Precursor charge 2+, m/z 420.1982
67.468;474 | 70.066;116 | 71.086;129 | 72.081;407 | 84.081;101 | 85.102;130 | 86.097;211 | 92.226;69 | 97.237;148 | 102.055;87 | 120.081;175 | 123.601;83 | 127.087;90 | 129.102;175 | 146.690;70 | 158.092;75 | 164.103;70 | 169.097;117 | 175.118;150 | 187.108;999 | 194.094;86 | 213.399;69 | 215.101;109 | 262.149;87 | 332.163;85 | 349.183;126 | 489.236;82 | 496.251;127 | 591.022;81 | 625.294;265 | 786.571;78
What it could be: {"DVEFSSR": 0.99}
PTMs: none | Calculated mass: 838.3821 Da | Matched intensity: 53% | Bond coverage: 5 of 6 | Source protein: Dentin matrix acidic phosphoprotein 1 (Dmp1, P98193) | Measured neutral mass: 838.382 Da
Peaks accounted for:
a2 187.11
imm. V 72.08
y5 625.29
imm. F 120.08
y1 175.12
y4 496.25
y3 349.18
b2 215.10
imm. E 102.06
y2 262.15
y3-NH3 332.16
y1-NH3 158.09

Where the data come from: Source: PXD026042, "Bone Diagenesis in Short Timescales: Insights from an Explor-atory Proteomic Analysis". This one is from Rattus rattus. Sample details: material: limb bone; extract: acid-insoluble guanidine hydrochloride extract. The proteins underwent trypsin digestion. Mass spectrometer: Q Exactive HF.